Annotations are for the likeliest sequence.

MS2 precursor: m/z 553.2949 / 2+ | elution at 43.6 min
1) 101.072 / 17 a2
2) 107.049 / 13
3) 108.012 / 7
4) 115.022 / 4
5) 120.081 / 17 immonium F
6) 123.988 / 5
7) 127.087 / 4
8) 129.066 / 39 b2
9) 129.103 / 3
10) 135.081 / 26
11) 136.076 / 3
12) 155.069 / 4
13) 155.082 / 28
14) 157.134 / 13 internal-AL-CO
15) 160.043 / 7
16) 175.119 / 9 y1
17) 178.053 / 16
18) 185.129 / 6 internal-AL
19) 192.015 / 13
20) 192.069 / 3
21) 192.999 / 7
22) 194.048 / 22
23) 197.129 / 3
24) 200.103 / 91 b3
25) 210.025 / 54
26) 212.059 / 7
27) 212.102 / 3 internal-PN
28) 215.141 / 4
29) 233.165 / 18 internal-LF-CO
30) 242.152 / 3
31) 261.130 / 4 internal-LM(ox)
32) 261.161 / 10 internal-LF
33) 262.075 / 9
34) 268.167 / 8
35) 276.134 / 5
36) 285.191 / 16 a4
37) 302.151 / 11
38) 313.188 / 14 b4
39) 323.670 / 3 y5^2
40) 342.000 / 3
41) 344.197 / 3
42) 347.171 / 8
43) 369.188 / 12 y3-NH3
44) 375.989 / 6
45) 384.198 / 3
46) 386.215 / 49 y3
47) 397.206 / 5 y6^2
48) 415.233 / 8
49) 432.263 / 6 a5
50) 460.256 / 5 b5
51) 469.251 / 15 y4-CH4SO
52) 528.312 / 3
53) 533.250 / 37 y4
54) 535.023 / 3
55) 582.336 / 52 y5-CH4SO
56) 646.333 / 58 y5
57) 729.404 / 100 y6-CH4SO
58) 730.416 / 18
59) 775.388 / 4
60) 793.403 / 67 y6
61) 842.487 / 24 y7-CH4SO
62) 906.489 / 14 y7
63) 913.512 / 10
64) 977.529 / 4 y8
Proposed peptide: GAALFLM(ox)PNR 0.99
Modified residues: oxidation on M7 | Calculated mass: 1104.5750 Da | Error: +0.2 ppm | Share of listed intensity explained: 68% | Bond coverage: 7 of 9 | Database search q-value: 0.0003 | Order taken from the database: G1-A2, P8-N9

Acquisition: The proteins underwent trypsin digestion. The peptide ions were fragmented by HCD; the mass spectrometer was Q Exactive.